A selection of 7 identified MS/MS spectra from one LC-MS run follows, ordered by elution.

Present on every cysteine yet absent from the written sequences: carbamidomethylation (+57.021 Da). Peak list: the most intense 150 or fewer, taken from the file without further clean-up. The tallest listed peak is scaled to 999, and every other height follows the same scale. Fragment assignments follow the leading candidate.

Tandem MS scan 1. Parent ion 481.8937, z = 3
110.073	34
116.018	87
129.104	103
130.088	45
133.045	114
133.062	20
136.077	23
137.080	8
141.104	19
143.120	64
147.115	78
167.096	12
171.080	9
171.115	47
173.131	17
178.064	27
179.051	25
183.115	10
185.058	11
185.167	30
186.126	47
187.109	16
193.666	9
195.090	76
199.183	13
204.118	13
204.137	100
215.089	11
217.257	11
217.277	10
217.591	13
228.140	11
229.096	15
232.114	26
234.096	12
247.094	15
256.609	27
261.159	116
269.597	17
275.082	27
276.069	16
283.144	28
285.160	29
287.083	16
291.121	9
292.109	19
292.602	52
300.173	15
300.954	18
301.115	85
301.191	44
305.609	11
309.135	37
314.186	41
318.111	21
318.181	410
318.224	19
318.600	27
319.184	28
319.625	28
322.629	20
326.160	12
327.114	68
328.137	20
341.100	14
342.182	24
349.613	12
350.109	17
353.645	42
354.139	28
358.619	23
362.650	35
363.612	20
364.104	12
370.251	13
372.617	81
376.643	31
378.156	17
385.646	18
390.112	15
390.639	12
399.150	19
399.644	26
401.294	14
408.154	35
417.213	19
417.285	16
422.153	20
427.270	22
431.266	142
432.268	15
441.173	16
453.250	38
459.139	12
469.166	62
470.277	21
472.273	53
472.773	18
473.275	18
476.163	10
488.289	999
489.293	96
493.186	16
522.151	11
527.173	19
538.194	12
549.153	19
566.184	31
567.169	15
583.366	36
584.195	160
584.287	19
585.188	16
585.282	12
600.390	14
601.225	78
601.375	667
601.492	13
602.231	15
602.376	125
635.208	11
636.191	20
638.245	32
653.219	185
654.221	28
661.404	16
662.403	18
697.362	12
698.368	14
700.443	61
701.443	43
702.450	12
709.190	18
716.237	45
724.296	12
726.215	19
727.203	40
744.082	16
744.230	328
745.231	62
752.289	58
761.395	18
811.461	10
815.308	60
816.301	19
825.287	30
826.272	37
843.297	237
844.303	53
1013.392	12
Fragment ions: {"147.12": "y1 +K", "204.14": "y2 +G", "261.16": "y3 +G", "318.18": "y4 +G", "431.27": "y5 +L", "488.29": "y6 +G", "601.38": "y7 +I", "301.19": "y7²⁺", "700.44": "y8 +V", "195.09": "b2 +GH", "309.14": "b3 +N", "469.17": "b4 +C", "584.20": "b5 +D", "292.60": "b5²⁺", "744.23": "b6 +C", "372.62": "b6²⁺", "843.30": "b7 +V", "422.15": "b7²⁺", "129.10": "y1-H2O", "130.09": "y1-NH3", "186.13": "y2-H2O", "187.11": "y2-NH3", "300.17": "y4-H2O", "291.12": "b3-H2O", "292.11": "b3-NH3", "566.18": "b5-H2O", "567.17": "b5-NH3", "726.22": "b6-H2O", "727.20": "b6-NH3", "363.61": "b6-H2O²⁺", "364.10": "b6-NH3²⁺", "825.29": "b7-H2O", "826.27": "b7-NH3", "167.10": "a2", "441.17": "a4", "716.24": "a6", "815.31": "a7", "143.12": "internal-IG-CO", "171.12": "internal-IG", "228.14": "internal-GLG", "275.08": "internal-NC", "276.07": "internal-CD", "285.16": "internal-GLGG", "390.11": "internal-NCD", "527.17": "internal-HNCD", "110.07": "imm H", "133.05": "imm C(cam)", "319.18": "y4 13C", "432.27": "y5 13C", "489.29": "y6 13C", "602.38": "y7 13C", "701.44": "y8 13C", "702.45": "y8 13C2", "745.23": "b6 13C", "844.30": "b7 13C"}
ID: GHNCDCVIGLGGGK
Posterior probability: 0.99
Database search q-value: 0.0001
Precursor neutral mass: 1442.659 Da

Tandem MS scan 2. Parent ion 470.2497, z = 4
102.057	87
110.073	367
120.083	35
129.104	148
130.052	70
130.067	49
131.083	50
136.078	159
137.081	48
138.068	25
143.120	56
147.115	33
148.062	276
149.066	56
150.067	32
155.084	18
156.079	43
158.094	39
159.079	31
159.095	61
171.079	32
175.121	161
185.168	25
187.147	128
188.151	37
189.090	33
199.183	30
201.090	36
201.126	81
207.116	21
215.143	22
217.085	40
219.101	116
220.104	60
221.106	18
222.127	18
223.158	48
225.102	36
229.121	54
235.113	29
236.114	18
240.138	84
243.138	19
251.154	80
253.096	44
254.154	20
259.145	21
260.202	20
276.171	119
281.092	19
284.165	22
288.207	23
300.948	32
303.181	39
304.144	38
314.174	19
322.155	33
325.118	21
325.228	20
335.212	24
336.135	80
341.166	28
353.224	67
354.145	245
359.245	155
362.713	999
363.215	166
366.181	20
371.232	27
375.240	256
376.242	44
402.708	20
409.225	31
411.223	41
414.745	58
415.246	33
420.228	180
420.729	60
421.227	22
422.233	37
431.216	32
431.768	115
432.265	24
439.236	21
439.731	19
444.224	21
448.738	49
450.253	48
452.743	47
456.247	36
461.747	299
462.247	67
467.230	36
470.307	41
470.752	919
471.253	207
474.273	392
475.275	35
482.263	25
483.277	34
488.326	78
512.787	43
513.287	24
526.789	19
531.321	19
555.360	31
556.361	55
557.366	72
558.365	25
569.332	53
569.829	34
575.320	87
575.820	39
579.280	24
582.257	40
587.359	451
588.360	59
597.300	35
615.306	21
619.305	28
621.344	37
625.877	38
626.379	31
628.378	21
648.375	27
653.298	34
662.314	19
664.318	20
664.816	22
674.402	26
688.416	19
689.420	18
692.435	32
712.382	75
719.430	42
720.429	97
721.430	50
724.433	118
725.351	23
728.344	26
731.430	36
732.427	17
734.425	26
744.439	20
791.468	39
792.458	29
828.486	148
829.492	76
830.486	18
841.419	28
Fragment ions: {"175.12": "y1 +R", "276.17": "y2 +T", "375.24": "y3 +V", "488.33": "y4 +L", "674.40": "y5 +W", "731.43": "y6 +G", "828.49": "y7 +P", "414.75": "y7²⁺", "483.28": "y8²⁺ +H", "526.79": "y9²⁺ +S", "575.32": "y10²⁺ +P", "371.23": "b3 +EKI", "615.31": "b5 +ED", "158.09": "y1-NH3", "259.15": "y2-NH3", "474.27": "y8-H2O²⁺", "240.14": "b2-H2O", "353.22": "b3-H2O", "482.26": "b4-H2O", "597.30": "b5-H2O", "102.06": "a1", "304.14": "internal-PSH-H2O", "322.16": "internal-PSH", "341.17": "internal-PGW", "662.31": "internal-PSHPGW", "110.07": "imm H", "159.10": "imm W", "376.24": "y3 13C", "415.25": "y7²⁺ 13C", "575.82": "y10²⁺ 13C", "829.49": "y7 13C"}
ID: EKIEDNPSHPGWLVTR
Posterior probability: 0.99
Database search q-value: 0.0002
Precursor neutral mass: 1876.970 Da

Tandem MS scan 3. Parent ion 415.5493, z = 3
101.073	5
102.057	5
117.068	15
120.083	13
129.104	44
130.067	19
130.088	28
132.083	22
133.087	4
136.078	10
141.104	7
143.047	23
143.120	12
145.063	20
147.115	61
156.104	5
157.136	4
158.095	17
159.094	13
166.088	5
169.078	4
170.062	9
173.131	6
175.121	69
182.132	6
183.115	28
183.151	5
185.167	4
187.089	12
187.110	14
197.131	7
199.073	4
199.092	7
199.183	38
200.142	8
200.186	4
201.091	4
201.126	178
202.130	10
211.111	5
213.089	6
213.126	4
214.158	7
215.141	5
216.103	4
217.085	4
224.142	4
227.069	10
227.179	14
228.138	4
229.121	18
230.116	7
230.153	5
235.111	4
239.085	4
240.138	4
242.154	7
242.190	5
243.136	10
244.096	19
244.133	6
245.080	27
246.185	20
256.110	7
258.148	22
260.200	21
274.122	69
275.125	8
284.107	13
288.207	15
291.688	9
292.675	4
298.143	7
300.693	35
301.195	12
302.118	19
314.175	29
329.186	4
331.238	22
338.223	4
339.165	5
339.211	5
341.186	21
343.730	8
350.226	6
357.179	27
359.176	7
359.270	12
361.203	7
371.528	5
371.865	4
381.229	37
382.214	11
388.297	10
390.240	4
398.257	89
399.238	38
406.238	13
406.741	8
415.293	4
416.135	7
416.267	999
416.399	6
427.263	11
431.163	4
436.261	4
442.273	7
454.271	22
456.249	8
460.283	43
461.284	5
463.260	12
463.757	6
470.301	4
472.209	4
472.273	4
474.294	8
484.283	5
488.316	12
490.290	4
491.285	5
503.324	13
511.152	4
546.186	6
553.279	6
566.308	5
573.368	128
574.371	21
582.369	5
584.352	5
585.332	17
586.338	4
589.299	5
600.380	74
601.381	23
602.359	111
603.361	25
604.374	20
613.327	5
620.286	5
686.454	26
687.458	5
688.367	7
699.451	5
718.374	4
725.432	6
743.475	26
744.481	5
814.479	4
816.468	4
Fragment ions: {"147.12": "y1 +K", "260.20": "y2 +I", "388.30": "y3 +K", "503.32": "y4 +D", "600.38": "y5 +P", "300.69": "y5²⁺", "699.45": "y6 +V", "350.23": "y6²⁺", "814.48": "y7 +D", "302.12": "b2 +DW", "431.16": "b3 +E", "546.19": "b4 +D", "129.10": "y1-H2O", "130.09": "y1-NH3", "242.19": "y2-H2O", "582.37": "y5-H2O", "291.69": "y5-H2O²⁺", "463.26": "y8-H2O²⁺", "284.11": "b2-H2O", "274.12": "a2", "102.06": "imm E", "159.09": "imm W", "275.13": "a2 13C", "301.20": "y5²⁺ 13C", "463.76": "y8-H2O²⁺ 13C", "601.38": "y5 13C"}
ID: DWEDVPDKIK
Posterior probability: 0.99
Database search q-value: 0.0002
Precursor neutral mass: 1243.626 Da

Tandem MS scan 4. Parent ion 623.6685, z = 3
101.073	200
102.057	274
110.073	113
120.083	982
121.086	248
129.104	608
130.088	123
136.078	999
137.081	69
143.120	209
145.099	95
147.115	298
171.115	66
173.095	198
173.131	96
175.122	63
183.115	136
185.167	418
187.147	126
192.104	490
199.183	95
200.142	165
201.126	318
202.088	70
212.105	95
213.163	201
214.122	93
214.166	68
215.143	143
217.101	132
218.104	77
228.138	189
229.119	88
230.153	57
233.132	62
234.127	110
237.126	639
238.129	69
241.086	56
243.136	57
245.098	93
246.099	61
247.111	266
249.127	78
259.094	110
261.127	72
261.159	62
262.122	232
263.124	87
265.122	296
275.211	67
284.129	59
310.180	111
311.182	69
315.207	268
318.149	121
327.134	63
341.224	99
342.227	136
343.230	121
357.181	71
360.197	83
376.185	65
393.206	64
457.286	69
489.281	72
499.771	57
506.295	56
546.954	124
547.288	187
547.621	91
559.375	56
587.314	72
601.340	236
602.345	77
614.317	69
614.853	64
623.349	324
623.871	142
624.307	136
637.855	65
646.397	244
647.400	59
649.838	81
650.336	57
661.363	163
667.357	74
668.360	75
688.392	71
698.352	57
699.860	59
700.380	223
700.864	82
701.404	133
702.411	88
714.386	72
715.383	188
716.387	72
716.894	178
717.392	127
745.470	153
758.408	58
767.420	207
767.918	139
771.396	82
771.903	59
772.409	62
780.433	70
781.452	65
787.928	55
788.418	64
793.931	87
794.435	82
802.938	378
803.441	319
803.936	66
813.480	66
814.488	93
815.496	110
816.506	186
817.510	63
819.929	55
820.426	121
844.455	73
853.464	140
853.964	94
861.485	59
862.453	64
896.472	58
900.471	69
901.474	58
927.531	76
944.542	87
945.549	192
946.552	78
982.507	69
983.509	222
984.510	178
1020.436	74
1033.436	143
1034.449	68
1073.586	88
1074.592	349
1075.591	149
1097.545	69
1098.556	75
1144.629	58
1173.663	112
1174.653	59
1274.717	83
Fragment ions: {"147.12": "y1 +K", "275.21": "y2 +K", "646.40": "y6", "745.47": "y7 +V", "816.51": "y8 +A", "945.55": "y9 +E", "1074.59": "y10 +E", "1173.66": "y11 +V", "1274.72": "y12 +T", "637.86": "y12²⁺", "716.89": "y14²⁺ +GT", "767.42": "y15²⁺ +T", "802.94": "y16²⁺ +A", "853.46": "y17²⁺ +T", "265.12": "b2 +YT", "129.10": "y1-H2O", "130.09": "y1-NH3", "927.53": "y9-H2O", "758.41": "y15-H2O²⁺", "793.93": "y16-H2O²⁺", "844.46": "y17-H2O²⁺", "247.11": "b2-H2O", "318.15": "b3-H2O", "237.13": "a2", "102.06": "imm E", "136.08": "imm Y", "137.08": "imm Y 13C", "238.13": "a2 13C", "647.40": "y6 13C", "717.39": "y14²⁺ 13C", "767.92": "y15²⁺ 13C", "794.44": "y16-H2O²⁺ 13C", "803.44": "y16²⁺ 13C", "803.94": "y16²⁺ 13C2", "817.51": "y8 13C", "853.96": "y17²⁺ 13C", "946.55": "y9 13C", "1075.59": "y10 13C"}
ID: YTATGTTVEEAVSNGLKK
Posterior probability: 0.99
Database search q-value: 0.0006
Precursor neutral mass: 1867.984 Da

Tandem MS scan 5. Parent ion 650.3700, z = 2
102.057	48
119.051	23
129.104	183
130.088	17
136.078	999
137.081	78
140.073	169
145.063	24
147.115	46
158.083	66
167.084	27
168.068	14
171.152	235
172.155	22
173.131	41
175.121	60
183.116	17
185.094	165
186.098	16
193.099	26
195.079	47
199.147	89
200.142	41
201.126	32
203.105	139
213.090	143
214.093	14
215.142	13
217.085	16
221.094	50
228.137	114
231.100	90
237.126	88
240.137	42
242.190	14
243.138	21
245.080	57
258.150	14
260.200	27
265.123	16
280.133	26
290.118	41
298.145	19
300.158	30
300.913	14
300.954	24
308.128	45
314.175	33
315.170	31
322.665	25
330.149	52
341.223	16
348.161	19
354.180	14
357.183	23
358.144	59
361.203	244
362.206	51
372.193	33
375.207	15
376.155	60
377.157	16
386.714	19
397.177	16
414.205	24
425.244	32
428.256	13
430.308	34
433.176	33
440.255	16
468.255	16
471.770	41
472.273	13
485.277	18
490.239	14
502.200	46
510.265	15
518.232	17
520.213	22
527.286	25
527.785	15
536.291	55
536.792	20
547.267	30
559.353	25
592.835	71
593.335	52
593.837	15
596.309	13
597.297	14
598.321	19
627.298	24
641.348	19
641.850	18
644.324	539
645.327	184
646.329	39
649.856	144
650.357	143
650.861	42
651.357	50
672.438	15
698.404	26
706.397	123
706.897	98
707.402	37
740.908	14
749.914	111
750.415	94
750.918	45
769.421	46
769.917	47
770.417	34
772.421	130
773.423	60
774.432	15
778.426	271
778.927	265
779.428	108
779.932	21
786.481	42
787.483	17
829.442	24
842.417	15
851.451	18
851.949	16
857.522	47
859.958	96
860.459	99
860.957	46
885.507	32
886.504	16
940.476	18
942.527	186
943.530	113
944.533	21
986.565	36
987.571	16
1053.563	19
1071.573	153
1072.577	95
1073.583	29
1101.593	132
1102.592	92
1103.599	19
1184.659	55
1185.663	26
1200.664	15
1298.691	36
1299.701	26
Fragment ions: {"147.12": "y1 +K", "260.20": "y2 +I", "430.31": "y4 +GL", "559.35": "y5 +E", "672.44": "y6 +L", "786.48": "y7 +N", "857.52": "y8 +A", "986.57": "y9 +E", "1101.59": "y10 +D", "1200.66": "y11 +V", "199.15": "b2 +VV", "314.18": "b3 +D", "129.10": "y1-H2O", "130.09": "y1-NH3", "242.19": "y2-H2O", "485.28": "y9-NH3²⁺", "171.15": "a2", "102.06": "imm E", "172.16": "a2 13C", "787.48": "y7 13C", "987.57": "y9 13C", "1102.59": "y10 13C", "1103.60": "y10 13C2"}
ID: VVDEANLEGLIK
Posterior probability: 0.90
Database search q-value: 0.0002
Precursor neutral mass: 1298.725 Da

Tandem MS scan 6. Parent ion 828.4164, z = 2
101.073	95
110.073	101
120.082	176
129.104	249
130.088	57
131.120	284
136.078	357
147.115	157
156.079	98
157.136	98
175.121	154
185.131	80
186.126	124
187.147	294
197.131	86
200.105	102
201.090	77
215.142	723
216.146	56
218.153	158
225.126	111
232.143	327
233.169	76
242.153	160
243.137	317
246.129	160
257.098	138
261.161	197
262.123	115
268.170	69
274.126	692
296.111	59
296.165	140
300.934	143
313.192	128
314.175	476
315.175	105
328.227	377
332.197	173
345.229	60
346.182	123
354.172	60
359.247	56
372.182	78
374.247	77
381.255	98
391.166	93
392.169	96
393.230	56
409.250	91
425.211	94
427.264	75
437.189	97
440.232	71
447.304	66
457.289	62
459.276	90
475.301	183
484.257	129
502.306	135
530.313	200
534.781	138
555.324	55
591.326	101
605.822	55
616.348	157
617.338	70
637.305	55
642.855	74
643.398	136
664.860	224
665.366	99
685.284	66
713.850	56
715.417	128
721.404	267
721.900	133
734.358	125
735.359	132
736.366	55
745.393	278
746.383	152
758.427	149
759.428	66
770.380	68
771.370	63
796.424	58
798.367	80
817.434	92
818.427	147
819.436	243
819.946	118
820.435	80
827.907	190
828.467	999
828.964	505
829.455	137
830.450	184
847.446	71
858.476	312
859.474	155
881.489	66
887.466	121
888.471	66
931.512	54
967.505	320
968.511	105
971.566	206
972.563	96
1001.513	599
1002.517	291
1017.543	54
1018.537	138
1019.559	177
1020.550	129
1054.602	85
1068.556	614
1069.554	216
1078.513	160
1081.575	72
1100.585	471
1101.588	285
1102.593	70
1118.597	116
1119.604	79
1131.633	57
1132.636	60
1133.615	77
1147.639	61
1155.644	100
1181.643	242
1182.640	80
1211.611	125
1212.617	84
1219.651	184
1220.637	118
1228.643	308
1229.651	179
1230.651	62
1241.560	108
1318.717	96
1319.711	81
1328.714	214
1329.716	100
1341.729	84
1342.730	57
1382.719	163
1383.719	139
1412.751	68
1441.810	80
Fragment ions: {"147.12": "y1 +K", "218.15": "y2 +A", "332.20": "y3 +N", "502.31": "y5 +GL", "616.35": "y6 +N", "745.39": "y7 +E", "858.48": "y8 +L", "971.57": "y9 +L", "1118.60": "y10 +M(+15.99)", "1219.65": "y11 +T", "1382.72": "y12 +Y", "274.13": "b2 +LC", "437.19": "b3 +Y", "685.28": "b5 +TM(+15.99)", "798.37": "b6 +L", "129.10": "y1-H2O", "130.09": "y1-NH3", "315.18": "y3-NH3", "1054.60": "y10-CH4SO", "1100.59": "y10-H2O", "1155.64": "y11-CH4SO", "1318.72": "y12-CH4SO", "847.45": "b7-CH4SO", "246.13": "a2", "796.42": "precursor-CH4SO²⁺", "136.08": "imm Y", "859.47": "y8 13C", "972.56": "y9 13C", "1101.59": "y10-H2O 13C", "1102.59": "y10-H2O 13C2", "1119.60": "y10 13C", "1319.71": "y12-CH4SO 13C", "1383.72": "y12 13C"}
ID: LCYTM(+15.99)LLENGLNAK
Posterior probability: 0.90
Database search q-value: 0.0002
Precursor neutral mass: 1654.818 Da
Looks chimeric with: ELALQVNEDIANIGR, 2+, precursor 827.95. Ions: y1 175.12, y2 232.14, b2 243.14, b3 314.18, y3 345.23, y4 459.28, y5 530.31, b5 555.32, y6 643.40, y7 758.43, y8 887.47, y9 1001.51, y11 1228.64, y12 1341.73

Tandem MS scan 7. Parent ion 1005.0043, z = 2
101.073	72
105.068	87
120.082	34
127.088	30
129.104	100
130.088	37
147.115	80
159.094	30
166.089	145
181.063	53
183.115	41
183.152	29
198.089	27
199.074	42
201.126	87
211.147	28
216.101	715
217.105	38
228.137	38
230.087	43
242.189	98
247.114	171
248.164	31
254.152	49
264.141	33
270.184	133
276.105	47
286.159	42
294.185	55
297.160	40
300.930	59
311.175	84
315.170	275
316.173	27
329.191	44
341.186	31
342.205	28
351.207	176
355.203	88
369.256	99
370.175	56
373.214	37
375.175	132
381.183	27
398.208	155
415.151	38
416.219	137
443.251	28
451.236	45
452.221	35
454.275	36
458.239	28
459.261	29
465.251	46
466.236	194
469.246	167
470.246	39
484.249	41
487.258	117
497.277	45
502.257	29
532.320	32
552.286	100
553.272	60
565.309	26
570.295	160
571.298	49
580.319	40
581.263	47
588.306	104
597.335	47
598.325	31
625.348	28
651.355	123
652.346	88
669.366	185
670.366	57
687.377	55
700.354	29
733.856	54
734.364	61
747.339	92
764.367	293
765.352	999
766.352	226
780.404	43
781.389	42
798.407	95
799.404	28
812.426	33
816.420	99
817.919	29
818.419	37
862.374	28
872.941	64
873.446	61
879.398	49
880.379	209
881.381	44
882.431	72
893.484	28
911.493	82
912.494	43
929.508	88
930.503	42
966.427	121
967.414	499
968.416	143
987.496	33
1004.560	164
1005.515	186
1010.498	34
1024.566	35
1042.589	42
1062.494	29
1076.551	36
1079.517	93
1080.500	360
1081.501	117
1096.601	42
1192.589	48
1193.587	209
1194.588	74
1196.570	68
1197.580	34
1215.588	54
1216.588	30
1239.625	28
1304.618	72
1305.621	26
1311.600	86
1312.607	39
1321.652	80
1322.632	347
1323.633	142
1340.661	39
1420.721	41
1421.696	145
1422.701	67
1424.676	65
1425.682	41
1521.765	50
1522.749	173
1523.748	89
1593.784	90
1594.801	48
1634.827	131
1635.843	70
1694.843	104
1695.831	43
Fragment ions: {"147.12": "y1 +K", "294.19": "y2 +F", "351.21": "y3 +G", "465.25": "y4 +N", "764.37": "y7 +PSD", "879.40": "y8 +D", "966.43": "y9 +S", "1079.52": "y10 +L", "1321.65": "y12 +EL", "1420.72": "y13 +V", "1521.77": "y14 +T", "216.10": "b2 +SQ", "315.17": "b3 +V", "416.22": "b4 +T", "487.26": "b5 +A", "588.31": "b6 +T", "687.38": "b7 +V", "816.42": "b8 +E", "929.51": "b9 +L", "1042.59": "b10 +L", "129.10": "y1-H2O", "130.09": "y1-NH3", "747.34": "y7-NH3", "862.37": "y8-NH3", "1062.49": "y10-NH3", "1304.62": "y12-NH3", "198.09": "b2-H2O", "199.07": "b2-NH3", "297.16": "b3-H2O", "398.21": "b4-H2O", "469.25": "b5-H2O", "570.30": "b6-H2O", "669.37": "b7-H2O", "798.41": "b8-H2O", "911.49": "b9-H2O", "459.26": "a5", "342.21": "internal-VEL", "373.21": "internal-VTAT", "415.15": "internal-DPSD", "101.07": "imm Q", "120.08": "imm F", "217.11": "b2 13C", "316.17": "b3 13C", "470.25": "b5-H2O 13C", "571.30": "b6-H2O 13C", "670.37": "b7-H2O 13C", "799.40": "b8-H2O 13C", "912.49": "b9-H2O 13C", "930.50": "b9 13C", "1305.62": "y12-NH3 13C"}
ID: SQVTATVELLSDPSDNGFK via the M+1 peak
Posterior probability: 0.90
Precursor neutral mass: 2007.994 Da (M+1 peak)

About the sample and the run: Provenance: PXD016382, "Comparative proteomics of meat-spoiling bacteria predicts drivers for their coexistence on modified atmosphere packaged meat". Sample conditions: material: bacterial cells; medium: meat simulation medium; time: exponential growth phase. Proteins were digested with trypsin. Spectra were recorded on Q Exactive HF-X using HCD fragmentation.